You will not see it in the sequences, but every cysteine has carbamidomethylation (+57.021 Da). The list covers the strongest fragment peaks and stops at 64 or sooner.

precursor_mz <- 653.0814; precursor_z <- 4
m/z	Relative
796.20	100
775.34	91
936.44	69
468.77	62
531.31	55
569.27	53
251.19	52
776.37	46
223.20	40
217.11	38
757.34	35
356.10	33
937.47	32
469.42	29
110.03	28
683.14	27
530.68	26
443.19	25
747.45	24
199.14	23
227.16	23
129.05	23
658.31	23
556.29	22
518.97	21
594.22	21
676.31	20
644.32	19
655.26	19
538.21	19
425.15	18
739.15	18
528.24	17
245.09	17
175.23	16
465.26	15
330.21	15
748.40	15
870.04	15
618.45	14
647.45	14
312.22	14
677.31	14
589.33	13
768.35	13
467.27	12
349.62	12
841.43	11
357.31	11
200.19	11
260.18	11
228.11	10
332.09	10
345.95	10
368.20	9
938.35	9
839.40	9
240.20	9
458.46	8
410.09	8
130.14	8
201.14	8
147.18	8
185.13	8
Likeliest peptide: KSEETTVPFPEESIVPAAKPCHR [near certain]
PTMs: only the fixed ones
Theoretical neutral mass: 2608.2955 Da
Mass error: +0.4 ppm
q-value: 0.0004
Residues the ladder does not order: K1-T6, P8-F9, P10-E11, S13-V15, A18-K19, P20-C21
Annotated peaks: 110.03 (immonium H), 175.23 (y1), 199.14 (b2-NH3), 312.22 (y2), 468.77 (y8++), 531.31 (y14+++), 569.27 (y4), 618.45 (y11++), 658.31 (b6-H2O), 676.31 (b6), 683.14 (y12++), 747.45 (y13++ or a7), 757.34 (b7-H2O), 768.35 (y6), 775.34 (b7), 776.37 (b7 13C), 796.20 (y14++), 839.40 (y7), 936.44 (y8), 937.47 (y8 13C)

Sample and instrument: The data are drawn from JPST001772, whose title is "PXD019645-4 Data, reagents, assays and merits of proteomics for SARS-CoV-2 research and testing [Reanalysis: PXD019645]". The peptides come from proteins digested with trypsin. Instrument: Orbitrap Fusion Lumos. Fragment masses are of low resolution, good to about 0.5 m/z.